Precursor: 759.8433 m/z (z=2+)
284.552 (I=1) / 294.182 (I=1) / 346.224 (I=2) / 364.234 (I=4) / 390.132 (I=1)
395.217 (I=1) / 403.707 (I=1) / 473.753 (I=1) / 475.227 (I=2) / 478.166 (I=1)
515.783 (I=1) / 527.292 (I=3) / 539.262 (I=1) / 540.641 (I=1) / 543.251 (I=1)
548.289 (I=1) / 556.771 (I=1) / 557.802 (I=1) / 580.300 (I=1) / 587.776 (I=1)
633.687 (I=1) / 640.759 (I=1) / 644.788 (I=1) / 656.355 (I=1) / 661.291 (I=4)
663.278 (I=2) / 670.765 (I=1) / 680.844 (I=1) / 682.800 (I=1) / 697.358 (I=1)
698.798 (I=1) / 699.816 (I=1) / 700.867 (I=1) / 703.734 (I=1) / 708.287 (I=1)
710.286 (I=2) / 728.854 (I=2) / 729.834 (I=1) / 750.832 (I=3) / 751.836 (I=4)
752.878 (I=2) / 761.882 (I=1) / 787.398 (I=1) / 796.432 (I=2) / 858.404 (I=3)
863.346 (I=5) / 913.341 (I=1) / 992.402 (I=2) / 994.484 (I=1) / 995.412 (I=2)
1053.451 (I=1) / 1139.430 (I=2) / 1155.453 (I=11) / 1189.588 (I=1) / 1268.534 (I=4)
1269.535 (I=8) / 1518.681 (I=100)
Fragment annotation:
475.227 → y4
661.291 → y6
863.346 → y8
992.402 → y9
1155.453 → y10
1268.534 → y11
364.234 → b3
527.292 → b4
858.404 → b7
682.800 → y12-NH3^2+
346.224 → b3-H2O
1269.535 → b11-H2O
750.832 → precursor-H2O^2+
1518.681 → precursor
Candidate sequences: {"HLLYESDADQDGR": "99%"}
Modified residues: none
Elemental formula: C63H95N19O25
Theoretical neutral mass: 1517.6746 Da
Precursor error: -1.7 ppm
Explained intensity: 72%
Backbone bonds with an ion: 6 of 12
Order taken from the database: H1-L2, S6-D7, A8-D9, Q10-R13

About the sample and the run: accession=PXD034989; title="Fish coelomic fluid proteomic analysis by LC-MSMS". Digestion: trypsin. Instrument for these spectra: timsTOF Pro.